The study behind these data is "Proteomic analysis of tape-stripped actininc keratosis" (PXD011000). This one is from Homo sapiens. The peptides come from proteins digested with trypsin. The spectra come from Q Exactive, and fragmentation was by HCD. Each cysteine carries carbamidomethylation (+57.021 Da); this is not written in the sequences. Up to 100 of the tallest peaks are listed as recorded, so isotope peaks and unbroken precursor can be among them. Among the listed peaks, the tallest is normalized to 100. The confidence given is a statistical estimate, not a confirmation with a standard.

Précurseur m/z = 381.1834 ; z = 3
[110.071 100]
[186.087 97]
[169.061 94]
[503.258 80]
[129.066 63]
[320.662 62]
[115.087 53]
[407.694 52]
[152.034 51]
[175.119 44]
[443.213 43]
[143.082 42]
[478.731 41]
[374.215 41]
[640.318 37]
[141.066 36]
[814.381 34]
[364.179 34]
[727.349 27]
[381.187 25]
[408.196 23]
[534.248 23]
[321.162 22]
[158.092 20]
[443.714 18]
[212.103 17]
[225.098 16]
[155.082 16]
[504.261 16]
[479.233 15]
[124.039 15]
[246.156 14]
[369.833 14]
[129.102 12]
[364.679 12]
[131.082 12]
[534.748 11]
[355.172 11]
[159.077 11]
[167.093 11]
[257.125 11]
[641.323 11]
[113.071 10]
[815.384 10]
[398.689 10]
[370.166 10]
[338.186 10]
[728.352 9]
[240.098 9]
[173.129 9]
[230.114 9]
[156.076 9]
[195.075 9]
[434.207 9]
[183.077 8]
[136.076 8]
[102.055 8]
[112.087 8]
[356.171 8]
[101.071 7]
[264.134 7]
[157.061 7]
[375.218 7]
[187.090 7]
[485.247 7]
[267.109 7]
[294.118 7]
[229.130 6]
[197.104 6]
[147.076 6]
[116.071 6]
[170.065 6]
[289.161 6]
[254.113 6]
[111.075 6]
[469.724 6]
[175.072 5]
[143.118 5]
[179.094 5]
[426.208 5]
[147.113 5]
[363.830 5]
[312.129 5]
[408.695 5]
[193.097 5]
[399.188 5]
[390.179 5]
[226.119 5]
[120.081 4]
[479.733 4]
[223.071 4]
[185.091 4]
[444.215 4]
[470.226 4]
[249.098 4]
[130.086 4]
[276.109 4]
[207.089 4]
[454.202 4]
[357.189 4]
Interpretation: GQAASSHEQAR - 0.99
Modifications: none; Mass error: +1.0 ppm; Share of listed intensity explained: 79%; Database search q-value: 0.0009; Order taken from the database: G1-Q2
Assigned peaks: 101.071 immonium Q; 102.055 immonium E; 110.071 immonium H; 111.075 immonium H 13C; 112.087 immonium R-NH3; 115.087 internal AA-CO; 131.082 internal AS-CO; 141.066 internal AS-H2O; 143.082 internal AA; 147.076 internal SS-CO; 157.061 internal SS-H2O; 158.092 a2+; 159.077 internal AS; 169.061 b2-NH3+; 170.065 b2-NH3+ 13C; 175.072 internal SS; 175.119 y1+; 186.087 b2+; 187.090 b2+ 13C; 197.104 internal SH-CO; 207.089 internal SH-H2O; 212.103 internal AAS-H2O; 225.098 internal SH; 229.130 a3+; 230.114 internal AAS; 240.098 b3-NH3+; 246.156 y2+; 249.098 internal HE-H2O; 257.125 b3+; 267.109 internal HE; 294.118 internal SSH-H2O; 312.129 internal SSH; 320.662 y5++; 321.162 y5++ 13C; 355.172 y6-H2O++; 357.189 y3-NH3+; 364.179 y6++; 364.679 y6++ 13C; 374.215 y3+; 375.218 y3+ 13C; 398.689 y7-H2O++; 399.188 y7-H2O++ 13C; 407.694 y7++; 408.196 y7++ 13C; 408.695 y7++ 13C2; 434.207 y8-H2O++; 443.213 y8++; 443.714 y8++ 13C; 444.215 y8++ 13C2; 469.724 y9-H2O++; 470.226 y9-H2O++ 13C; 478.731 y9++; 479.233 y9++ 13C; 479.733 y9++ 13C2; 485.247 y4-H2O+; 503.258 y4+; 504.261 y4+ 13C; 534.248 y10-NH3++; 534.748 y10-NH3++ 13C; 640.318 y5+; 641.323 y5+ 13C; 727.349 y6+; 728.352 y6+ 13C; 814.381 y7+; 815.384 y7+ 13C